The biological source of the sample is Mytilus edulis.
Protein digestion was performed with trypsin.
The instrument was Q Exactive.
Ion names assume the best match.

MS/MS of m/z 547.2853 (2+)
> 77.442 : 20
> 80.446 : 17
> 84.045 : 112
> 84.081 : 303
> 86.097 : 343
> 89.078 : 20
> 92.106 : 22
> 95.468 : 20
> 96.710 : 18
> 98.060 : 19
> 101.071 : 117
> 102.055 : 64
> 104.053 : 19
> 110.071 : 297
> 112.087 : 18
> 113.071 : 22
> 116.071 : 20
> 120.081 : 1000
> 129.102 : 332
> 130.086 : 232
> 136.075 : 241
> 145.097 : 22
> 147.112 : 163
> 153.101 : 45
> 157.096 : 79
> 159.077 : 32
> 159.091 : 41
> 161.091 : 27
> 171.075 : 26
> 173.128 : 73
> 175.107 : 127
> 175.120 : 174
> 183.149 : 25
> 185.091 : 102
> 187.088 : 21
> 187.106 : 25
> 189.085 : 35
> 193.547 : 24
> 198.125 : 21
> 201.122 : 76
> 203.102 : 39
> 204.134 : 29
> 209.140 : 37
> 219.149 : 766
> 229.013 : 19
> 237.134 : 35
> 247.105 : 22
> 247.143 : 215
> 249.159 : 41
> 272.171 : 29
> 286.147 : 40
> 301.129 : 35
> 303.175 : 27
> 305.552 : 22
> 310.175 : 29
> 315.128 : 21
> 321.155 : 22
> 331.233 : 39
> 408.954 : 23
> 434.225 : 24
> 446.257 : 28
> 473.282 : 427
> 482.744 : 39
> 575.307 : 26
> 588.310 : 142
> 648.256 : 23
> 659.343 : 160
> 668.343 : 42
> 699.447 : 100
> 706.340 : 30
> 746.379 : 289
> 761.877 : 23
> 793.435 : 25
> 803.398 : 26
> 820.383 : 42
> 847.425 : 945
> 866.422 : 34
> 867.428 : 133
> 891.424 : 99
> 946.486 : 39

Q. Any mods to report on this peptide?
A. No modification to report.

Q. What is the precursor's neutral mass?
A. Neutral mass = 2 × (m/z − 1.00728) = 1092.556 Da.

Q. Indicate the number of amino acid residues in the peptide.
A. Length: 10 residues.

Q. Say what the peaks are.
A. y1+ = 175.12, y2+ = 303.18, y4+ = 473.28, y5+ = 588.31, y6+ = 659.34, y7+ = 746.38, y8+ = 847.43, y9+ = 946.49, b2+ = 247.14, y2-NH3+ = 286.15, a2+ = 219.15, int(SA) = 159.08, int(TS-CO) = 161.09, int(TS-H2O) = 171.08, int(VT-CO) = 173.13, int(TS) = 189.09, int(VT) = 201.12, Imm-Q-NH3 = 84.05, Imm-L/I = 86.10, Imm-Q = 101.07, Imm-R-NH3 = 112.09, Imm-F = 120.08

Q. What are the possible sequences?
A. FVTSADGIQR
P(correct): 0.99